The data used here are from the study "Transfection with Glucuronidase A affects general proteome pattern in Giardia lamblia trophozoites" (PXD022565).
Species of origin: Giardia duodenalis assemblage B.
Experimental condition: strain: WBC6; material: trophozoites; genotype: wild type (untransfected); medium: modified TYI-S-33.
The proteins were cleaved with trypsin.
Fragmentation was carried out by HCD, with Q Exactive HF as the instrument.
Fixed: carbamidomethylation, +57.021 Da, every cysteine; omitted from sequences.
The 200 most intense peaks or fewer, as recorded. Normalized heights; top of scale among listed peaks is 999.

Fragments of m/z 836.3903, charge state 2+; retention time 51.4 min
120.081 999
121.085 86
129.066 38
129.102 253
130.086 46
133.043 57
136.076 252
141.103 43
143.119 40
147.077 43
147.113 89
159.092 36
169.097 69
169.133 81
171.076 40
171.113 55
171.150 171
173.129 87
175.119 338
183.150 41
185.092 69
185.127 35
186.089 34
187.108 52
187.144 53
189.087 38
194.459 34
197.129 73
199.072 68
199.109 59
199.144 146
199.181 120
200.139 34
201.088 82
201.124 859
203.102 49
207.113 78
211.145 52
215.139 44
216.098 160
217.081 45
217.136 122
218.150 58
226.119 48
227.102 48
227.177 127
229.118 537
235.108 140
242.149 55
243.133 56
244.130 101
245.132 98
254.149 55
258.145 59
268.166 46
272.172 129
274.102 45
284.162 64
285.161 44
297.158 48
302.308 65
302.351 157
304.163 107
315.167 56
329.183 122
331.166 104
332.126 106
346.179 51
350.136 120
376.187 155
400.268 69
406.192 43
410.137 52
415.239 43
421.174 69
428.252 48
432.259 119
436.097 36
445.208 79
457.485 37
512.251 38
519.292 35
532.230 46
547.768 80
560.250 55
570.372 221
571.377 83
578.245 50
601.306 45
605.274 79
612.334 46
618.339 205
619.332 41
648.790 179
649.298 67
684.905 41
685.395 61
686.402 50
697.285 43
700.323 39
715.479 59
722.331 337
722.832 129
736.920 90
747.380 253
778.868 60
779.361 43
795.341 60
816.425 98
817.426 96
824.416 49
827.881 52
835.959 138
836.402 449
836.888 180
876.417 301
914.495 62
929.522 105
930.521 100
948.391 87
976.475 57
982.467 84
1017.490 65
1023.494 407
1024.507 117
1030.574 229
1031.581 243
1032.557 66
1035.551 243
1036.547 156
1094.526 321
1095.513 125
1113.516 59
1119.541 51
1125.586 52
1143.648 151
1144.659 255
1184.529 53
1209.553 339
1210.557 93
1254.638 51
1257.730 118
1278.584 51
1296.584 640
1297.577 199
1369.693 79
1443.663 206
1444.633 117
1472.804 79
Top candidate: DLFSDAFEEWKER
Confidence: 0.99
Not ruled out: none close
Mods: none
Theoretical neutral mass: 1670.7577 Da
Precursor mass error: +5.0 ppm
Explained intensity: 46%
Cleavages seen: 12 of 12
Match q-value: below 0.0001
Protein match: Vesicle-fusing ATPase (QR46_3693, A0A132NRH6)
Taxon: Giardia duodenalis
Observed mass: 1670.766 Da
Residues whose order the peaks leave open: none
Assignments:
mz,ion
120.081,Imm-F
121.085,Imm-F isotope
159.092,Imm-W
175.119,y1+
201.124,a2+
207.113,internal-FS-CO
229.118,b2+
235.108,internal-FS
258.145,internal-KE
274.102,internal-SDA
304.163,y2+
332.126,internal-FSD-H2O
350.136,internal-FSD
376.187,b3+
421.174,internal-FSDA
432.259,y3+
445.208,b4-H2O+
512.251,y7++
547.768,y8++
578.245,b5+
601.306,y4-NH3+
605.274,y9++
618.339,y4+
648.790,y10++
722.331,y11++
722.832,y11++ isotope
747.380,y5+
778.868,y12++
827.881,precursor-NH3++
876.417,y6+
1023.494,y7+
1094.526,y8+
1209.553,y9+
1210.557,y9+ isotope
1278.584,y10-H2O+
1296.584,y10+
1297.577,y10+ isotope
1443.663,y11+
Apparently also in the isolation window: VVSQLLTLMDGIKPR [z=2] - b2+ 199.144, y2+ 272.172, y3+ 400.268, y5+ 570.372, y6+ 685.395, y8+ 929.522, y9+ 1030.574, y10+ 1143.648